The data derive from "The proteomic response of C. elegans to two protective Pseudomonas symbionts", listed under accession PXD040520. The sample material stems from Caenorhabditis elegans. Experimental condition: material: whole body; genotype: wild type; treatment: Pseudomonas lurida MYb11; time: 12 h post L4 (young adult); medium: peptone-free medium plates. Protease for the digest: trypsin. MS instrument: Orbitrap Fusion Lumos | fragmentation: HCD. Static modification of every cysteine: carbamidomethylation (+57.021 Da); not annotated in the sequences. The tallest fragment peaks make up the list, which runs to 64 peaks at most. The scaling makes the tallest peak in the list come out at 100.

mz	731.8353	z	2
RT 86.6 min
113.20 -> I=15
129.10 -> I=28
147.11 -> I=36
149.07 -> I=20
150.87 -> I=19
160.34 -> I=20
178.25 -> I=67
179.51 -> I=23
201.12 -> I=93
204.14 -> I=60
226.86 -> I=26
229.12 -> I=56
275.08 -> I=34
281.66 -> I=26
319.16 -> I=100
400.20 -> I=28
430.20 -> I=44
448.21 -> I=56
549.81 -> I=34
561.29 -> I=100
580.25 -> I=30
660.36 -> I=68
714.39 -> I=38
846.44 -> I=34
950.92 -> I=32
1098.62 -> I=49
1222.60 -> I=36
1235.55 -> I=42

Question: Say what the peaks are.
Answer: 147.11 -> y(1) +K, 204.14 -> y(2) +G, 319.16 -> y(3) +N[Deamidated], 448.21 -> y(4) +E, 561.29 -> y(5) +I, 660.36 -> y(6) +V, 846.44 -> y(7) +W, 229.12 -> b(2) +VE, 129.10 -> y(1)-H2O, 430.20 -> y(4)-H2O, 201.12 -> a(2), 275.08 -> internal NC, 400.20 -> internal NWV

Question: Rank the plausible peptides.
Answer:
  VENCNWVIEN[Deamidated]GK [99%]

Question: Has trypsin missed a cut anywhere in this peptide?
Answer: The peptide contains none.

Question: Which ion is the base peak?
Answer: Peak at m/z 561.29, assigned y(5): the last 5 residues (IENGK), charge 1+.

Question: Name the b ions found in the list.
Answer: b2.

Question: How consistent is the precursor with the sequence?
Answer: Taking 731.8352 as the calculated m/z, the error equals +0.1 ppm.